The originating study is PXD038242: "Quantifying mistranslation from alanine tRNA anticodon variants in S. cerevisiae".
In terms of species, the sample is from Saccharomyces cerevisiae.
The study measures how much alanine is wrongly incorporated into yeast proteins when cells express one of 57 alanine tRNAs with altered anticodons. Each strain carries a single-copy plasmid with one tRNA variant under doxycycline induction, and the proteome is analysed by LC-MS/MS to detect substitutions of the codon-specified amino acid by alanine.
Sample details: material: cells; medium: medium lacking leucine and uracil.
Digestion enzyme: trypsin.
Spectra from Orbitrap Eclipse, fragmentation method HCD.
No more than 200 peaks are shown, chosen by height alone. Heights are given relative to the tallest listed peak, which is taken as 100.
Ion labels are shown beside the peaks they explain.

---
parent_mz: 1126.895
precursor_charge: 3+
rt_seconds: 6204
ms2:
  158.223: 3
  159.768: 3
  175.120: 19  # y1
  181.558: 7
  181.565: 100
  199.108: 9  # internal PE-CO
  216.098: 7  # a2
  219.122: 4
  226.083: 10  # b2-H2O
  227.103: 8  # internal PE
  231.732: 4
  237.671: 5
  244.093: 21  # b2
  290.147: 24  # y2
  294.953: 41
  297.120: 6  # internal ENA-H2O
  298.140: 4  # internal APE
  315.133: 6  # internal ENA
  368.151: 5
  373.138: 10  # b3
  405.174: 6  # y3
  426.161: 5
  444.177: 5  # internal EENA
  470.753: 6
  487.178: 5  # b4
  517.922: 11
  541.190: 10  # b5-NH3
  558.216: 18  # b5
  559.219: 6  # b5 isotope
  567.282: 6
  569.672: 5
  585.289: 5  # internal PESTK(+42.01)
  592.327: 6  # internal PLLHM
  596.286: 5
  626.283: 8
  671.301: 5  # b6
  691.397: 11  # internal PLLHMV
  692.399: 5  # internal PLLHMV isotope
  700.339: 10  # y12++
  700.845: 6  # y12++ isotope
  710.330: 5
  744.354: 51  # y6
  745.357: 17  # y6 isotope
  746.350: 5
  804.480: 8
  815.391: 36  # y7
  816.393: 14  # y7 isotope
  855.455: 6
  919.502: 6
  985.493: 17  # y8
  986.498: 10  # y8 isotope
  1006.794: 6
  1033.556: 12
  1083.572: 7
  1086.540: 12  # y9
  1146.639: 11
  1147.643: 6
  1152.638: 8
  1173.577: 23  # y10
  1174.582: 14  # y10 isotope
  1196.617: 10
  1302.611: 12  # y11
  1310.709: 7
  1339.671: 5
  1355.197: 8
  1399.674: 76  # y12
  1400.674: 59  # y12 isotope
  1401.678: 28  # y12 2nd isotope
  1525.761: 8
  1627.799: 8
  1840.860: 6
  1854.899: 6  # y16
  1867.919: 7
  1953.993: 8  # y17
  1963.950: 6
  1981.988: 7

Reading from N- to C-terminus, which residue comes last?
That is arginine (R).

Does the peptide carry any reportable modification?
Yes. Modification entry: acetylation on K22.

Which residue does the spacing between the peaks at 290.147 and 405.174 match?
The gap is 115.027, which matches aspartate (D), residue mass 115.027.

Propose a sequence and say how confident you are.
NEENALYPLLHMVLDNLPESTK(+42.01)APELDDR - high

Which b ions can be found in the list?
b2, b3, b4, b5 and b6.